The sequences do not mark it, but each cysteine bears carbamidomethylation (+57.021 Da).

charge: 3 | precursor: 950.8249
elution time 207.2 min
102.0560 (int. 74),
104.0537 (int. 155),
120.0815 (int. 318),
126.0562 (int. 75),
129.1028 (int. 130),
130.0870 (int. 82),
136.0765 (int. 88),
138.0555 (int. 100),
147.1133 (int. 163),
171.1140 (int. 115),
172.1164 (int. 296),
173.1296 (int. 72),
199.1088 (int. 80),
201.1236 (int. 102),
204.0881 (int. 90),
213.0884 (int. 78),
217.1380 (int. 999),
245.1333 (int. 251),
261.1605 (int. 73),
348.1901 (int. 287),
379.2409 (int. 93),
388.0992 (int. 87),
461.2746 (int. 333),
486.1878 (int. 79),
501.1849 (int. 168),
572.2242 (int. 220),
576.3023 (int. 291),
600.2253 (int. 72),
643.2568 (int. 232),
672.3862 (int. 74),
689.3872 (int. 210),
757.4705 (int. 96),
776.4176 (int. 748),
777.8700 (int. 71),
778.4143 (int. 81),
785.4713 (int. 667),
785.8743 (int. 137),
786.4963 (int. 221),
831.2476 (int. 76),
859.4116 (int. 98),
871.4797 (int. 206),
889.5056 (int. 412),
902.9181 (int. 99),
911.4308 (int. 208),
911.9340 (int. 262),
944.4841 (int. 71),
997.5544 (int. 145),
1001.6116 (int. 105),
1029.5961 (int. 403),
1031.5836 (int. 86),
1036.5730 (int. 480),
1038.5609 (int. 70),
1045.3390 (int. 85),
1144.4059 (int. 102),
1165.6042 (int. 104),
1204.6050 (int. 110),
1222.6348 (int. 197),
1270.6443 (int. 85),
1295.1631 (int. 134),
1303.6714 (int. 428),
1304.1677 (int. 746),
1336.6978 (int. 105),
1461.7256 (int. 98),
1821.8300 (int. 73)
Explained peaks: [(147.1133, "y_1"), (348.1901, "y_4"), (461.2746, "y_5"), (576.3023, "y_6"), (689.3872, "y_7"), (776.4176, "y_8"), (889.5056, "y_9"), (1036.5730, "y_10"), (1165.6042, "y_11"), (1222.6348, "y_12"), (1336.6978, "y_13"), (911.4308, "y_18++"), (1204.6050, "y_23++"), (1303.6714, "y_25++"), (245.1333, "b_2"), (1029.5961, "b_9"), (129.1028, "y_1-H2O"), (130.0870, "y_1-NH3"), (902.9181, "y_18-NH3++"), (1295.1631, "y_25-NH3++"), (217.1380, "a_2"), (171.1140, "int(LG)"), (173.1296, "int(LS-CO)"), (199.1088, "int(PT)"), (201.1236, "int(LS)"), (213.0884, "int(PD)"), (261.1605, "int(FL)"), (486.1878, "int(PDGSE)"), (600.2253, "int(PDGSEN)"), (672.3862, "int(PTFVRA)"), (102.0560, "Imm-E"), (104.0537, "Imm-M"), (120.0815, "Imm-F"), (911.9340, "y_18++ isotope"), (1304.1677, "y_25++ isotope")]
Sequence: MLPTFVRAIPDGSENGEFLSLDLGGSK (confidence 99%)
Molecular formula: C126H200N32O41S
Error: +9.1 ppm
Protein match: Hexokinase HKDC1 (HKDC1, Q2TB90)
Position in protein: 63-89
Measured neutral mass: 2849.453 Da
Stretches of unproven order: M1-L2, P3-T4, F5-I9, P10-E14, G24-S26

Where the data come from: Species sampled: Homo sapiens. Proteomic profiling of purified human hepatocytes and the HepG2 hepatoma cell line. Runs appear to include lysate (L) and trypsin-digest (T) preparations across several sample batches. Sample details: method: Q Exactive, LC-MS/MS. Protease: trypsin. Fragmentation used: HCD.